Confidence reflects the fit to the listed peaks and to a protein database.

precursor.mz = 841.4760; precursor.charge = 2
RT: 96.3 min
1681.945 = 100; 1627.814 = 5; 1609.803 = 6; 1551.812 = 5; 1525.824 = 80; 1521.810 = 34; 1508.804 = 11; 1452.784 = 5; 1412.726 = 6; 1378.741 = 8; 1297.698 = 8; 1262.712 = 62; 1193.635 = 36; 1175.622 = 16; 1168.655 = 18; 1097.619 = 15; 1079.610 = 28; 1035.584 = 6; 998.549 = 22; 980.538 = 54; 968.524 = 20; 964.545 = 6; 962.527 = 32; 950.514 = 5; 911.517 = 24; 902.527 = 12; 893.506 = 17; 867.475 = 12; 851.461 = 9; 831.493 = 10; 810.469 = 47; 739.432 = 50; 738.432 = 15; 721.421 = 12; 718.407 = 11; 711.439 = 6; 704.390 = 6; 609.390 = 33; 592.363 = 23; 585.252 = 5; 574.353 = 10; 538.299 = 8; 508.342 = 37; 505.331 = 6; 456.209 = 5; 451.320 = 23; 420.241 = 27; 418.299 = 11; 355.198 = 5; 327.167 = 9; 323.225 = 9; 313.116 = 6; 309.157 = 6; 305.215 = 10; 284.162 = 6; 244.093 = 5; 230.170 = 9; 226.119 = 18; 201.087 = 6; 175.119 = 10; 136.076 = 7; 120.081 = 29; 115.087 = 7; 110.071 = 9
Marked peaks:
175.119 y1
538.299 y4
851.461 y7
964.545 y8
1035.584 y9
1262.712 y11
420.241 b1
718.407 b4
831.493 b5
902.527 b6
1681.945 p
136.076 imm(Y)
305.215 intact tag
Best hit: [TMTpro]-N[Deamidated]NIALALEVTYR
Estimated confidence: 85%
Close rivals: something else (15%)
Molecular formula: C69[13C]7H125N17[15N]2O23 | Explained intensity: 24% | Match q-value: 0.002 | Source protein: ATP synthase peripheral stalk subunit b, mitochondrial (Atp5pb, P19511) | Protein's organism: Rattus norvegicus | Precursor neutral mass: 1680.937 Da | Order not shown by the fragments: N2-I3, L7-E8, V9-Y11

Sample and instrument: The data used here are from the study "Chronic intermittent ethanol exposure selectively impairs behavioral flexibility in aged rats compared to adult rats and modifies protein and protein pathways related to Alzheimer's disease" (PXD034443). Sample from Rattus norvegicus. Proteolysis: trypsin. Data were collected on Q Exactive HF.